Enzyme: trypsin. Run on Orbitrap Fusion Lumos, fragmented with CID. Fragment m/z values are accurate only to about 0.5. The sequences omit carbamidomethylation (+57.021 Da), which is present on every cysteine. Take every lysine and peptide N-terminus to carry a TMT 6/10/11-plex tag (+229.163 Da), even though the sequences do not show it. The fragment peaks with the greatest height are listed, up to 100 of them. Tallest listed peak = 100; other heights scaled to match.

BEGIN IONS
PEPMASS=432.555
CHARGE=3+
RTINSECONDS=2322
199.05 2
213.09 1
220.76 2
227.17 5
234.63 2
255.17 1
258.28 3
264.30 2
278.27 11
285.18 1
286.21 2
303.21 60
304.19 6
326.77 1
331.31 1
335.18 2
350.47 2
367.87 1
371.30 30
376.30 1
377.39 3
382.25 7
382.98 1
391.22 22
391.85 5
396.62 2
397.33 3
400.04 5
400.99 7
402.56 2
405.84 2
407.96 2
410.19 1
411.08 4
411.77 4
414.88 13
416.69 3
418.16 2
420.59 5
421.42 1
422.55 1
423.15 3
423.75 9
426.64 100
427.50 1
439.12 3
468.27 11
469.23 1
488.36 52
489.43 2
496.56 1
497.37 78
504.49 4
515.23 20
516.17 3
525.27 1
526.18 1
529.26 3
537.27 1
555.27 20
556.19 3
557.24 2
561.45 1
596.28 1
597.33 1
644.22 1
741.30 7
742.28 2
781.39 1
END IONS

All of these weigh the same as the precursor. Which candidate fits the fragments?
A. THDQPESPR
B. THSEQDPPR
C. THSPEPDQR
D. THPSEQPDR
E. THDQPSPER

Answer C: THSPEPDQR.

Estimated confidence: 99%
Ion assignments:
* 426.64 = precursor-H2O+++
* 497.37 = b7++
* 303.21 = y2 or a1
* 488.36 = b7-H2O++
* 371.30 = y6++
* 391.22 = b5++
* 555.27 = b3
* 515.23 = y4
* 414.88 = y7++
* 468.27 = b2
* 278.27 = b3++
* 741.30 = y6
* 556.19 = b3 M+1
* 258.28 = y4++
* 516.17 = y4 M+1
* 234.63 = b2++
* 742.28 = y6 M+1
* 469.23 = b2 M+1